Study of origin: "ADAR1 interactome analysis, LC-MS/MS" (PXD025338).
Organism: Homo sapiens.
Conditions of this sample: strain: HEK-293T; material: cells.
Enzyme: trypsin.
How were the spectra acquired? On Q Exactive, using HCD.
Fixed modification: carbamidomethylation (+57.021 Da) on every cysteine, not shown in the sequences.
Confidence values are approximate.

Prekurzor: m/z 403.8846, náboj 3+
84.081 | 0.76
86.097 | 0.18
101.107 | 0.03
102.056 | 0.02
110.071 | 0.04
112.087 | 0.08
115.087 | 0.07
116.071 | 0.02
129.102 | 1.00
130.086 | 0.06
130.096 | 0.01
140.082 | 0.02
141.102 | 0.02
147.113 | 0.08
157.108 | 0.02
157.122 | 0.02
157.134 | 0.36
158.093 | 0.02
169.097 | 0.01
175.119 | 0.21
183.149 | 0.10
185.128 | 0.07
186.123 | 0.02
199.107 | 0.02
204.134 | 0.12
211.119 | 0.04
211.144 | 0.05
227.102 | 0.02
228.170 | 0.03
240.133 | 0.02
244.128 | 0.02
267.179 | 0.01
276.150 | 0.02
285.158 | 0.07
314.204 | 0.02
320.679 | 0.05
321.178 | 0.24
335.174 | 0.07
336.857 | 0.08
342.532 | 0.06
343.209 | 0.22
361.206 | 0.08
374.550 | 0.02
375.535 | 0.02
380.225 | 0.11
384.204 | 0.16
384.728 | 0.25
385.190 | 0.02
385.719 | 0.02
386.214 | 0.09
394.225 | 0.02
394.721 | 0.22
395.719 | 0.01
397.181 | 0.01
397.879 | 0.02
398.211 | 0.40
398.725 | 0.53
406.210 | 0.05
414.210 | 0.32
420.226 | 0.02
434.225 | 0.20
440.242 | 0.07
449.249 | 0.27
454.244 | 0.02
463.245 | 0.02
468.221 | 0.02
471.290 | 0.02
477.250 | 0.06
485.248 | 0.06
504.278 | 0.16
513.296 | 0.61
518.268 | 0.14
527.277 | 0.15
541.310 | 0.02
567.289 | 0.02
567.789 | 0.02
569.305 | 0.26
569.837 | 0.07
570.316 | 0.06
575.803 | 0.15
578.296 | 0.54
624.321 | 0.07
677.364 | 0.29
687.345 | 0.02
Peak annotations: 175.12 y1; 343.21 y3; 569.31 y5; 285.16 y5++; 398.73 y7++; 463.25 y8++; 527.28 y9++; 414.21 b3; 485.25 b4; 321.18 b5++; 434.23 b7++; 518.27 b9++; 157.11 y1-H2O; 158.09 y1-NH3; 454.24 y4-H2O; 276.15 y5-H2O++; 397.18 b3-NH3; 468.22 b4-NH3; 624.32 b5-NH3; 386.21 a3; 397.88 precursor-H2O+++; 398.21 precursor-NH3+++; 102.06 imm. E; 112.09 imm. R-NH3
Call: RQEARPEPAR
Confidence: near certain, 99%
Runners-up: none found
Formula: C49H84N20O16 | Precursor mass error: -4.5 ppm | Cleavages seen: 7 of 9 | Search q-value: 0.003 | From protein: Double-stranded RNA-specific adenosine deaminase (ADAR, P55265) | Position in protein: 422-431 | Measured neutral mass: 1208.632 Da | Specificity: one end was not made by the enzyme | Order not fixed by the main ion series: P6-E7, P8-A9